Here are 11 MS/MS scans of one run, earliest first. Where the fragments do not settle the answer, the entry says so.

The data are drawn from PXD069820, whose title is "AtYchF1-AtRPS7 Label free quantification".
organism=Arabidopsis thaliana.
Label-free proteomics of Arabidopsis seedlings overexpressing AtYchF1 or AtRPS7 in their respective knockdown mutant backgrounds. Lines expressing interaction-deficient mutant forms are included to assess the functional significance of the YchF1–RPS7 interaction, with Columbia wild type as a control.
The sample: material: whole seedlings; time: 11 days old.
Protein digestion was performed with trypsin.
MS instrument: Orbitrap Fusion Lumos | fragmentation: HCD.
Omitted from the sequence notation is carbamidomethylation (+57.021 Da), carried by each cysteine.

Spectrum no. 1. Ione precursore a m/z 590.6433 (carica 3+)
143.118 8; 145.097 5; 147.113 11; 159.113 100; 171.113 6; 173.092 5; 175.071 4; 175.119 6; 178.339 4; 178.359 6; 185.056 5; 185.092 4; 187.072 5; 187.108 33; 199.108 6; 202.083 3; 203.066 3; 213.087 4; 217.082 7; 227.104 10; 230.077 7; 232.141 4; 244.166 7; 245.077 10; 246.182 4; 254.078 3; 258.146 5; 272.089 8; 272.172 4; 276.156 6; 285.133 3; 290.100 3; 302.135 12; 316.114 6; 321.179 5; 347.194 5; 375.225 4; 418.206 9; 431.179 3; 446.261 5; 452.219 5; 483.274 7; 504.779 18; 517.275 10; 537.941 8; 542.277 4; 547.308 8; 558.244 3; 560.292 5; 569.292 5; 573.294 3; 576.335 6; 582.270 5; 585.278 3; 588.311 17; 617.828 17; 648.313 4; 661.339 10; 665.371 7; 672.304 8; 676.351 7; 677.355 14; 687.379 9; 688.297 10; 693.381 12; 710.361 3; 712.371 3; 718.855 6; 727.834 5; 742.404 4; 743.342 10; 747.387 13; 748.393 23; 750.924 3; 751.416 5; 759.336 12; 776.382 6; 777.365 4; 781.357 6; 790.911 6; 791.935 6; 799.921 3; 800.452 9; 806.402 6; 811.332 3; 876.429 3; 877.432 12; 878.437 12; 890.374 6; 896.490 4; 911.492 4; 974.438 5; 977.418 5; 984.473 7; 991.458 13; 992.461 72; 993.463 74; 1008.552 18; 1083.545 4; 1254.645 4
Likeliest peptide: TAQSKPQGGEVVAVGEGR
Match confidence: 90%
Mods: none
Peaks accounted for: a2 (145.097) | b2 (173.092) | y1 (175.119) | y2 (232.141) | y4 (418.206) | y5 (517.275) | b11²⁺ (542.277) | y6 (588.311) | y7 (687.379) | y16-NH3²⁺ (790.911) | b10 (984.473) | b11 (1083.545) | y13 (1254.645)

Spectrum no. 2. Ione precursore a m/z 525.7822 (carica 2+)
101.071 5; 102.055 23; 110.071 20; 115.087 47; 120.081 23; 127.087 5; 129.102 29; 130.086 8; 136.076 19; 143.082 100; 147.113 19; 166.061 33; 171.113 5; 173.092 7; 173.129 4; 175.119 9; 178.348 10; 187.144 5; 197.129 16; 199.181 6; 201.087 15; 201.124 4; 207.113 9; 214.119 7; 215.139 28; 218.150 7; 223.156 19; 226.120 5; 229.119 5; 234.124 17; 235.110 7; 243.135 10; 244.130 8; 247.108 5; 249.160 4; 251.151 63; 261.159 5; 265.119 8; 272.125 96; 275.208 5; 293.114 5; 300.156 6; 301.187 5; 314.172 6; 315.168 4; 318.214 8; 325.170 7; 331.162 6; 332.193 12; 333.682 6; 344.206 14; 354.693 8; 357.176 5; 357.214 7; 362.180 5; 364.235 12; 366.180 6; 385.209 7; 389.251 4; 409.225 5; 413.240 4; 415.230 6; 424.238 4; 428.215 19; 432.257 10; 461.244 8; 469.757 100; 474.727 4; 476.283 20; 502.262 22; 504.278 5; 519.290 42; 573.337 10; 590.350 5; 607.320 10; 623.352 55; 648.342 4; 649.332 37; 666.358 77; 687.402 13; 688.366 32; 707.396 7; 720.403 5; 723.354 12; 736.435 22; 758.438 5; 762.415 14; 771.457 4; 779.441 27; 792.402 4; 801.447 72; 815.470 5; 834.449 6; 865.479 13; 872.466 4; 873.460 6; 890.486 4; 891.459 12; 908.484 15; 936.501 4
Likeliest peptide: AAEIFSNK[Carbamyl]K
Match confidence: 90%
Mods: carbamylation on K8
Peaks accounted for: Imm-E (102.055) | a2 (115.087) | Imm-F (120.081) | y1-H2O (129.102) | y1-NH3 (130.086) | b2 (143.082) | y1 (147.113) | a3 (244.130) | b3 (272.125) | y2-NH3 (301.187) | int. AEI (314.172) | y2 (318.214) | y5-NH3²⁺ (325.170) | y5²⁺ (333.682) | a4 (357.214) | b4 (385.209) | y3-NH3 (415.230) | y3 (432.257) | y4-NH3 (502.262) | y4 (519.290) | y5-H2O (648.342) | y5-NH3 (649.332) | y5 (666.358) | y6-NH3 (762.415) | y6 (779.441) | y7-NH3 (891.459) | y7 (908.484)

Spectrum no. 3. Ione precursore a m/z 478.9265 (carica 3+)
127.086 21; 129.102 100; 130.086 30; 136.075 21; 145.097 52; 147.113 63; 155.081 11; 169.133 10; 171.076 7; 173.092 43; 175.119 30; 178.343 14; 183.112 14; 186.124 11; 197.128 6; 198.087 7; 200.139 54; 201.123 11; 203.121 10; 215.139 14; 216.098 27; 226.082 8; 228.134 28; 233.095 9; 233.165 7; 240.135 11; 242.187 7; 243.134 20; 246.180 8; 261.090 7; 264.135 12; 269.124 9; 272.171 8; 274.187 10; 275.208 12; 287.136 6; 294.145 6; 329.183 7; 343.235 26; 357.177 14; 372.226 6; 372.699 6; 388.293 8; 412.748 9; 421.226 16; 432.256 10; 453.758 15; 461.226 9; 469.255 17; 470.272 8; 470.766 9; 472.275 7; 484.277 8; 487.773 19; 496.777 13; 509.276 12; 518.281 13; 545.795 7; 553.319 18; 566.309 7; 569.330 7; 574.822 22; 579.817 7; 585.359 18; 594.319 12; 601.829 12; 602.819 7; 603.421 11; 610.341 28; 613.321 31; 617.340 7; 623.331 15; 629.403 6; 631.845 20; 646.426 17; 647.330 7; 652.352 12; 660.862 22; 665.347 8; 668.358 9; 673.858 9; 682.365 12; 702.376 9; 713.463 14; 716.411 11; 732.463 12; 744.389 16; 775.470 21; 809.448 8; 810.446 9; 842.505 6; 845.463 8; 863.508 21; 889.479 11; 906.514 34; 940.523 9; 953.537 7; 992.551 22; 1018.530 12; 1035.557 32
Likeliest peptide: ATNLEMESK[Carbamyl]LKK
Match confidence: 80%
Peaks accounted for: y1-H2O (129.102) | y1-NH3 (130.086) | a2 (145.097) | y1 (147.113) | b2-H2O (155.081) | b2 (173.092) | b3-H2O (269.124) | y2 (275.208) | b3 (287.136) | int. TNL (329.183) | int. NLE (357.177) | int. SK[Carbamyl]L (372.226) | y3 (388.293) | y7²⁺ (453.758) | y8-H2O²⁺ (509.276) | y8²⁺ (518.281) | y9-NH3²⁺ (566.309) | y9²⁺ (574.822) | y10-NH3²⁺ (623.331) | y5-NH3 (629.403) | y10²⁺ (631.845) | y5 (646.426) | y11-NH3²⁺ (673.858) | y11²⁺ (682.365) | y6 (775.470) | y7-NH3 (889.479) | y7 (906.514) | y8-NH3 (1018.530) | y8 (1035.557)

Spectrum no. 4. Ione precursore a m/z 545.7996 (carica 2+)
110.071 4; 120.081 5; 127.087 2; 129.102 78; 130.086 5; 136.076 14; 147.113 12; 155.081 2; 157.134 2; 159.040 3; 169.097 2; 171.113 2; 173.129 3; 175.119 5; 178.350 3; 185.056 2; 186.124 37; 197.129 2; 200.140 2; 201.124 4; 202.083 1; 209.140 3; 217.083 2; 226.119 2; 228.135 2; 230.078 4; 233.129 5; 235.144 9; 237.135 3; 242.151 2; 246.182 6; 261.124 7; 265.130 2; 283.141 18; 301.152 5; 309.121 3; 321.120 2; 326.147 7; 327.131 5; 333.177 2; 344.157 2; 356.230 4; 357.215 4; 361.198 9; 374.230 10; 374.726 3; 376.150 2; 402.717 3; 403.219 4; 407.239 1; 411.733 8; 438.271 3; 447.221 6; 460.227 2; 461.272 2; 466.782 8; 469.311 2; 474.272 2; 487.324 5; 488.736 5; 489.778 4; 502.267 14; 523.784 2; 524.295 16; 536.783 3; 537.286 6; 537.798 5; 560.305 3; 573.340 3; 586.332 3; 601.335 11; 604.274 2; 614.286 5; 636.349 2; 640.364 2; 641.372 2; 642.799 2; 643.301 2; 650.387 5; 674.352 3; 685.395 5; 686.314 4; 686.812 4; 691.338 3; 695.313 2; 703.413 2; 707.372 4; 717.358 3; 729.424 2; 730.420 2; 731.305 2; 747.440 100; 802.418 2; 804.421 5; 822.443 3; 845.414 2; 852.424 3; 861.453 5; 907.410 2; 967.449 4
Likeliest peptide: [Carbamyl]-DGKPYIQVK
Match confidence: 85%
Mods: carbamylation on the N-terminus
Peaks accounted for: y1-H2O (129.102) | y1-NH3 (130.086) | Imm-Y (136.076) | y1 (147.113) | b1 (159.040) | y2 (246.182) | b3-H2O (326.147) | b3-NH3 (327.131) | b3 (344.157) | y3-H2O (356.230) | y3-NH3 (357.215) | y7²⁺ (438.271) | y8²⁺ (466.782) | y4-H2O (469.311) | y4 (487.324) | int. PYIQ (502.267) | parent-NH3²⁺ (537.286) | int. PYIQV (601.335) | b5 (604.274) | y5 (650.387) | b6 (717.358) | y6-NH3 (730.420) | y6 (747.440) | b7 (845.414)

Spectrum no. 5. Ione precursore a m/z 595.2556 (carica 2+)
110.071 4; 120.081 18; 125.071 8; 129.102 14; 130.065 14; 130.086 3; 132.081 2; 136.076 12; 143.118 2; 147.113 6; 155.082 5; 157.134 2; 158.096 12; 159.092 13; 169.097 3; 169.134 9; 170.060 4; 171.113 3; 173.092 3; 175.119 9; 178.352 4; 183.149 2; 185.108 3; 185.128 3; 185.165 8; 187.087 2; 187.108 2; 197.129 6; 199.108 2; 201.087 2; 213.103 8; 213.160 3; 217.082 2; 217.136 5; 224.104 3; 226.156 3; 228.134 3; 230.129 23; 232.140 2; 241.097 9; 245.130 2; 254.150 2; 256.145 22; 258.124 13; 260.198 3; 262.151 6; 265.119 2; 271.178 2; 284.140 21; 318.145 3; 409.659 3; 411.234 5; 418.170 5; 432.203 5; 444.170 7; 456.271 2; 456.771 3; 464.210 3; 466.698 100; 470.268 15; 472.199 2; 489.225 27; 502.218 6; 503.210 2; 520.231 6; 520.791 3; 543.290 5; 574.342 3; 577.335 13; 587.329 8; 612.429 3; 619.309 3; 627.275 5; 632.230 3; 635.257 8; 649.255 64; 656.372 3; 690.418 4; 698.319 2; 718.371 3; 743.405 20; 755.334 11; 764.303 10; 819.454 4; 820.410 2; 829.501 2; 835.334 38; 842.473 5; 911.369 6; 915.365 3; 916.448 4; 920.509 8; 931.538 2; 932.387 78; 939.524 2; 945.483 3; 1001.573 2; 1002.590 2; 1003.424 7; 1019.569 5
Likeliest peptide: WAPWCGPCR
Match confidence: 99%
Mods: only the fixed ones
Peaks accounted for: int. GP (155.082) | Imm-W (159.092) | int. AP (169.097) | y1 (175.119) | a2 (230.129) | int. PW-CO (256.145) | b2 (258.124) | int. PW (284.140) | y6-NH3²⁺ (409.659) | y6²⁺ (418.170) | y3 (432.203) | int. PWC (444.170) | y7²⁺ (466.698) | y4-NH3 (472.199) | y4 (489.225) | y8²⁺ (502.218) | y5-NH3 (632.230) | y5 (649.255) | y6 (835.334) | y7-NH3 (915.365) | y7 (932.387) | y8 (1003.424)

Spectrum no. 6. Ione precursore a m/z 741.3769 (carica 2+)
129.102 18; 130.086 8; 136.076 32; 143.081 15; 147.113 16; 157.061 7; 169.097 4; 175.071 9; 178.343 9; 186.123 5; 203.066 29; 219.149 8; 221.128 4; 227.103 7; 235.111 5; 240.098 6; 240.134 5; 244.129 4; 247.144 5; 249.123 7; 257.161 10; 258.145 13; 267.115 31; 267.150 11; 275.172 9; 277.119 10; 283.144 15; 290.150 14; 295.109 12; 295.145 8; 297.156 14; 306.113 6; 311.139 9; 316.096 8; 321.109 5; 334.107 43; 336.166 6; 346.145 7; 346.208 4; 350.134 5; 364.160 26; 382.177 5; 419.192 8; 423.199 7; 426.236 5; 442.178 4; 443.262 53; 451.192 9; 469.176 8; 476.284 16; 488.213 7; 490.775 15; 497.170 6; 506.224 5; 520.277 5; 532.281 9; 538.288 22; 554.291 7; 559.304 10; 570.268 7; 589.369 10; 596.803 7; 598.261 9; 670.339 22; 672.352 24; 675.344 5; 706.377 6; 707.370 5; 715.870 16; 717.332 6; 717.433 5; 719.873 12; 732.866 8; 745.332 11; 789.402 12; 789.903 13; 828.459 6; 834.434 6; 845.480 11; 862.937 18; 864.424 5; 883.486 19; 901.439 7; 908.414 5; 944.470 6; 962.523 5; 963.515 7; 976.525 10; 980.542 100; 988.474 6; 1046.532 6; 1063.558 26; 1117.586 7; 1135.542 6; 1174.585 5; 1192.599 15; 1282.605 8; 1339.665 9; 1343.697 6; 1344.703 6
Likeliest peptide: [Carbamyl]-VFESMQQLSNKK
Match confidence: 85%
Mods: carbamylation on the N-terminus
Peaks accounted for: y1-H2O (129.102) | y1-NH3 (130.086) | b1 (143.081) | y1 (147.113) | b2 (290.150) | b3 (419.192) | int. LSNK (443.262) | y4 (476.284) | b4-H2O (488.213) | b4 (506.224) | y9²⁺ (532.281) | y5 (589.369) | y10²⁺ (596.803) | y11²⁺ (670.339) | parent-NH3²⁺ (732.866) | y7-NH3 (828.459) | y7 (845.480) | y8 (976.525) | y9-NH3 (1046.532) | y9 (1063.558) | y10-H2O (1174.585) | y10 (1192.599) | y11 (1339.665)

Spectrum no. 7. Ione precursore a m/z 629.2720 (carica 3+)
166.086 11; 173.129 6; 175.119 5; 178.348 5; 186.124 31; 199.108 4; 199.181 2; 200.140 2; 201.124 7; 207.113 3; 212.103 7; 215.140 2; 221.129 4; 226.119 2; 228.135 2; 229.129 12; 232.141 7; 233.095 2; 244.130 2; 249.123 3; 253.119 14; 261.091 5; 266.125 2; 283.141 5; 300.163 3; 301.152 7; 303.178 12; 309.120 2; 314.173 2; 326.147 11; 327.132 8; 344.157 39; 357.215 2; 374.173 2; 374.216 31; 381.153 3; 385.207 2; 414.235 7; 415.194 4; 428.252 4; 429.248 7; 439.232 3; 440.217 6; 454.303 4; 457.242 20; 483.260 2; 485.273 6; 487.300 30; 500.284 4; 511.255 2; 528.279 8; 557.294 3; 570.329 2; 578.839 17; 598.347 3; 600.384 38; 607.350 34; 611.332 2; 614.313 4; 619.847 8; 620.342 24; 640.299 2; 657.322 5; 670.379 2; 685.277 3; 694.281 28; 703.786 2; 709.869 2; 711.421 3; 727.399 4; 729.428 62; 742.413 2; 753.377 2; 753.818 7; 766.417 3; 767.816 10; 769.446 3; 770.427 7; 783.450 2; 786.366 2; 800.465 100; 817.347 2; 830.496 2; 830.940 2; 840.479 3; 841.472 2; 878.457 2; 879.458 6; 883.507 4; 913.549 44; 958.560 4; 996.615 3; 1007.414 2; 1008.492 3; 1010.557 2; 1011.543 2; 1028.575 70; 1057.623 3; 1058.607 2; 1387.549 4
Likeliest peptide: AGHDYDGGRDLDDFVSF
Match confidence: 80%
Peaks accounted for: y1 (166.086) | y2 (253.119) | b3 (266.125) | b4 (381.153) | b13-H2O²⁺ (685.277) | b13²⁺ (694.281) | b14²⁺ (767.816) | b15²⁺ (817.347) | b13 (1387.549)

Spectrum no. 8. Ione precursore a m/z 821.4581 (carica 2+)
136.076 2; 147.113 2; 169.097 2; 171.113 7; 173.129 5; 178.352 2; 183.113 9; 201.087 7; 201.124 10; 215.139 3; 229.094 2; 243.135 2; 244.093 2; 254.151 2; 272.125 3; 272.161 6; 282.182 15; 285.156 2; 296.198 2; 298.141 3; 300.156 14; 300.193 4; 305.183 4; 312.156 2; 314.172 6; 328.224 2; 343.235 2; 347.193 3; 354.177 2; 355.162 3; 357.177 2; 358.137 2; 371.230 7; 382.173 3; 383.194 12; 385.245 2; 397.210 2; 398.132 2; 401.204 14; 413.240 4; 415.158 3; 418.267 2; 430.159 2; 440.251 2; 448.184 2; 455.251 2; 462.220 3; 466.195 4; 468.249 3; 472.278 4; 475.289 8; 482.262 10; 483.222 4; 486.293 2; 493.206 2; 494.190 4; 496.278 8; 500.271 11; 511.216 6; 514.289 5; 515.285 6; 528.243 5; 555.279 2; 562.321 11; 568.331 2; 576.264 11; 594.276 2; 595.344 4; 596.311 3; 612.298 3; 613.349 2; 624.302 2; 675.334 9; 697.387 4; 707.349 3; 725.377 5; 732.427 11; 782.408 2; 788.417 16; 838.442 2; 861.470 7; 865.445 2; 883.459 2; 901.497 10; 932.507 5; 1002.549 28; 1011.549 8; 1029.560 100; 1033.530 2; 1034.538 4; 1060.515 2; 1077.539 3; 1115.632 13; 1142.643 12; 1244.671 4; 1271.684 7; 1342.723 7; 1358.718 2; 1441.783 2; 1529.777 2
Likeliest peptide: VTVAEIPAEGLSGLGTK
Match confidence: 99%
Mods: none
Peaks accounted for: y1 (147.113) | int. PA (169.097) | int. VA (171.113) | a2 (173.129) | b2-H2O (183.113) | int. AE (201.087) | b2 (201.124) | int. EI-CO (215.139) | int. EI (243.135) | int. TVA-H2O (254.151) | int. TVA (272.161) | b3-H2O (282.182) | int. PAE (298.141) | int. VAE (300.156) | b3 (300.193) | y3 (305.183) | int. AEI (314.172) | a4 (343.235) | int. PAEG (355.162) | b4 (371.230) | int. TVAE (401.204) | int. VAEI (413.240) | y4 (418.267) | int. PAEGL (468.249) | a5 (472.278) | y5 (475.289) | b5-H2O (482.262) | b5 (500.271) | y11²⁺ (515.285) | int. PAEGLS (555.279) | y6 (562.321) | b6-H2O (595.344) | y8 (732.427) | y9 (861.470) | y10 (932.507) | y11-H2O (1011.549) | y11 (1029.560) | y12 (1142.643) | y13 (1271.684) | y14 (1342.723) | y15 (1441.783)

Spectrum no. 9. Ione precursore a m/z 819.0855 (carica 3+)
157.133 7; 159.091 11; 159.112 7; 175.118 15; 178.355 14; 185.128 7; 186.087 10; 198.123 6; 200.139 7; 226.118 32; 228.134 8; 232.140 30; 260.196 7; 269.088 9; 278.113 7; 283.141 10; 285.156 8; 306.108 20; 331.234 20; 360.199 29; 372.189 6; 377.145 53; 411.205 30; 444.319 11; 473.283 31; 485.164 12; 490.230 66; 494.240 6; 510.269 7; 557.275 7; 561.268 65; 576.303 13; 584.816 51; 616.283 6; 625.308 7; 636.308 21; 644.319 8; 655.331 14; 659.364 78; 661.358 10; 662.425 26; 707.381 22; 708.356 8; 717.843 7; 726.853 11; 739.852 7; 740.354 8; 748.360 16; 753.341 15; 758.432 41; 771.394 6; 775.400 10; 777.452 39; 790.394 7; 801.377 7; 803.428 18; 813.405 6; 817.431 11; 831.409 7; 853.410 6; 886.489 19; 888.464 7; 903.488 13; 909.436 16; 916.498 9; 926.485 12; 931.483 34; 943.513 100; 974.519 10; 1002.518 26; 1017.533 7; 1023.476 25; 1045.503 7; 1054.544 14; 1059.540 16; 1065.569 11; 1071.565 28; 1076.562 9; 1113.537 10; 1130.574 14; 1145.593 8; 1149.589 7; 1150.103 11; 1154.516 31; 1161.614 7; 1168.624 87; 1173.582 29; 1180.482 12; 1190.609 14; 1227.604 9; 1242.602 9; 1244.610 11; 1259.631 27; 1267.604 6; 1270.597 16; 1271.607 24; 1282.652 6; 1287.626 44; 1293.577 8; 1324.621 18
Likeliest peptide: [Carbamyl]-NPRPFYLAGNNPQGQVWLQGR
Match confidence: 80%
Peaks accounted for: int. LA-CO (157.133) | Imm-W (159.091) | y1 (175.118) | int. LA (185.128) | int. QG (186.087) | int. PQ-CO (198.123) | int. QV-CO (200.139) | int. PQ (226.118) | int. QV (228.134) | y2 (232.140) | int. PQG (283.141) | int. GQV (285.156) | y3 (360.199) | b3 (411.205) | y4 (473.283) | int. PQGQV (510.269) | y10-NH3²⁺ (576.303) | y10²⁺ (584.816) | b11²⁺ (644.319) | b5 (655.331) | y5 (659.364) | b13-NH3²⁺ (748.360) | y6 (758.432) | b6-NH3 (801.377) | parent-NH3³⁺ (813.405) | y7 (886.489) | a7 (903.488) | y8-NH3 (926.485) | b7 (931.483) | y8 (943.513) | a8 (974.519) | b8 (1002.518) | y9-NH3 (1054.544) | b9 (1059.540) | y9 (1071.565) | a10 (1145.593) | y20²⁺ (1149.589) | y10 (1168.624) | b10 (1173.582) | a11 (1259.631) | b11-NH3 (1270.597) | b11-NH3 13C (1271.607) | y11 (1282.652) | b11 (1287.626)

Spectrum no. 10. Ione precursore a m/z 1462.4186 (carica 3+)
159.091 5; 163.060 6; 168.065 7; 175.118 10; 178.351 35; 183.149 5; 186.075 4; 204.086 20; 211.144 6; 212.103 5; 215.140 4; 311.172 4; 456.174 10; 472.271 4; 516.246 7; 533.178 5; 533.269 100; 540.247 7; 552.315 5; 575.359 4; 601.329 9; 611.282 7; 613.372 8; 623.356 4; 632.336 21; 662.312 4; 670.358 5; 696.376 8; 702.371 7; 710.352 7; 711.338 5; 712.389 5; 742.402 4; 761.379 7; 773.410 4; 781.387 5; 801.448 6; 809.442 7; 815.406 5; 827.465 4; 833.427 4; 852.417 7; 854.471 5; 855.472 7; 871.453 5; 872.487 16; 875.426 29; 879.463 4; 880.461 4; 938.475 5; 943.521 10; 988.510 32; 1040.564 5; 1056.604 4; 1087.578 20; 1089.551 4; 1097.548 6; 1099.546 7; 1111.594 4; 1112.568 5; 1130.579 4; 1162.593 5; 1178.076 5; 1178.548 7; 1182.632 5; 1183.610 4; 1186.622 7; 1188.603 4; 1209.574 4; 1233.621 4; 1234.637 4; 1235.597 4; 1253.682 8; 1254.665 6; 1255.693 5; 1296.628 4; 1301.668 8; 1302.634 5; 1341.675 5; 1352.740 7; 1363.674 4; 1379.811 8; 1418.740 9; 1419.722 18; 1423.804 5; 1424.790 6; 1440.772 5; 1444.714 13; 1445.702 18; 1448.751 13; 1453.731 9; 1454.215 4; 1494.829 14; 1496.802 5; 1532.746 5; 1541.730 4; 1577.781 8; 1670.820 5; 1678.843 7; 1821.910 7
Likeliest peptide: DQSLAFLVGDAESSQGAFQYFGLEESQVPLIIIQTPDNKK picked at isotope +2
Match confidence: 45%
Not ruled out: DQSLAFLVGDAESSQGAFQYFGLEESQ[Deamidated]VPLIIIQTPDNKK picked at isotope +1 (prob. 5%); DQSLAFLVGDAESSQGAFQ[Deamidated]YFGLEESQVPLIIIQTPDNKK picked at isotope +1 (prob. 5%)
Peaks accounted for (best match): y5 (601.329) | b6 (662.312) | y6 (702.371) | y8 (943.521) | y9 (1056.604) | b11-H2O (1099.546) | y12 (1379.811)

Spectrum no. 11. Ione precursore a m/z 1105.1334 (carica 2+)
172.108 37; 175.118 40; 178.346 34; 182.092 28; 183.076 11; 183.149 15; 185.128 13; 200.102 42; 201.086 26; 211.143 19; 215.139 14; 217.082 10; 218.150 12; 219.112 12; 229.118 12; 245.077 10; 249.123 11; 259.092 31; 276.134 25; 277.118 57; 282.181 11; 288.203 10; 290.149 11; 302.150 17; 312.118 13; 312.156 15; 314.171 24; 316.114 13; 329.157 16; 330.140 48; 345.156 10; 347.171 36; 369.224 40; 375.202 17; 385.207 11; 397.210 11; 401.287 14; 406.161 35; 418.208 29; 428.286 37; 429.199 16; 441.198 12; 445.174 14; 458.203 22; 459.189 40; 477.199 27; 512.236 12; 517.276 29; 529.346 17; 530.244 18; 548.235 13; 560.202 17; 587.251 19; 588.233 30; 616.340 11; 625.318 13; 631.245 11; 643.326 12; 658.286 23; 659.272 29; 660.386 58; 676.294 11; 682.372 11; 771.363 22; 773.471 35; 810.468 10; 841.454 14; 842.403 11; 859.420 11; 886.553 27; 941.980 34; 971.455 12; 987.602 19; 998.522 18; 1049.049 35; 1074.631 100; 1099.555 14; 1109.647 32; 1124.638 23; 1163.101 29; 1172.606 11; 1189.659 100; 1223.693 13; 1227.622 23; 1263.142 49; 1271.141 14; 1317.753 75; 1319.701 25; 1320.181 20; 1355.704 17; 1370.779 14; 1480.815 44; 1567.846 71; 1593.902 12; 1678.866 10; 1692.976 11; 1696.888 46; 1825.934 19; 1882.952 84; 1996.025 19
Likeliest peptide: [Carbamyl]-VFQVVGDALKPALDTALPIAK
Match confidence: 35%
Peaks accounted for: y2 (218.150) | b2 (290.149) | b3 (418.208) | y4 (428.286) | b4 (517.276) | b5 (616.340) | b7-NH3 (771.363) | y8-H2O (810.468) | b8-NH3 (842.403) | b8 (859.420) | y11 (1109.647) | y16 (1593.902) | y17 (1692.976)